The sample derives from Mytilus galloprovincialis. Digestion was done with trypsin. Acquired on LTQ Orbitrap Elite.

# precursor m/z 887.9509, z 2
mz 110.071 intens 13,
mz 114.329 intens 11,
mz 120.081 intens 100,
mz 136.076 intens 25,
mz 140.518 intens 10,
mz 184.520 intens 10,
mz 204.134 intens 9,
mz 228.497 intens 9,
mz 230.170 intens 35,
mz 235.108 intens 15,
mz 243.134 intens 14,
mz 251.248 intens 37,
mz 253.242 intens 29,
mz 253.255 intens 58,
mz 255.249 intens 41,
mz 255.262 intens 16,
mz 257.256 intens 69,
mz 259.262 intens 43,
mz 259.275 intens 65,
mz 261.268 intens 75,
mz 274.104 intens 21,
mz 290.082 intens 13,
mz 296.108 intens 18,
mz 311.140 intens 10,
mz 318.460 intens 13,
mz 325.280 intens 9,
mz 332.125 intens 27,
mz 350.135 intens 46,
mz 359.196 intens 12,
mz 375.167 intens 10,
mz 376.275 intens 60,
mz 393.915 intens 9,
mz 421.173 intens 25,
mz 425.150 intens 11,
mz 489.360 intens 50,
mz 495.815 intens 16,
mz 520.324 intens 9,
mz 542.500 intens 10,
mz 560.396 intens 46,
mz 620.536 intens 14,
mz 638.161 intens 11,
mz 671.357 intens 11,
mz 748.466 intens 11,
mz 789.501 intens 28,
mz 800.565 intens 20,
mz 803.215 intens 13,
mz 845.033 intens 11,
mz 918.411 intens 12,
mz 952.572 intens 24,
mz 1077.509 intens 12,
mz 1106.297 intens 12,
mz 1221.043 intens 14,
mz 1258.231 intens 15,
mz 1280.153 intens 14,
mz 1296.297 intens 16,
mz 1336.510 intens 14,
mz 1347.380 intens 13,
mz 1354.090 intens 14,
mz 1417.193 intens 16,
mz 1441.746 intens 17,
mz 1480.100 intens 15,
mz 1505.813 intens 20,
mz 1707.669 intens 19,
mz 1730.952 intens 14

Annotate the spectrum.
376.275 → y1+
489.360 → y2+
560.396 → y3+
789.501 → y5+
952.572 → y6+
235.108 → b2+
350.135 → b3+
421.173 → b4+
332.125 → b3-H2O+
274.104 → int(SDA)
425.150 → int(C[Carbamidomethyl]YT)
120.081 → immonium F
136.076 → immonium Y
230.170 → tag ion

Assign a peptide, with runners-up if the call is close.
FSDALEC[Carbamidomethyl]YTQALK[TMT6plex] (confidence 99%)

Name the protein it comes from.
Small glutamine-rich tetratricopeptide repeat-containing protein alpha (MGAL_10B065949, A0A8B6BW66), residues 110 to 122.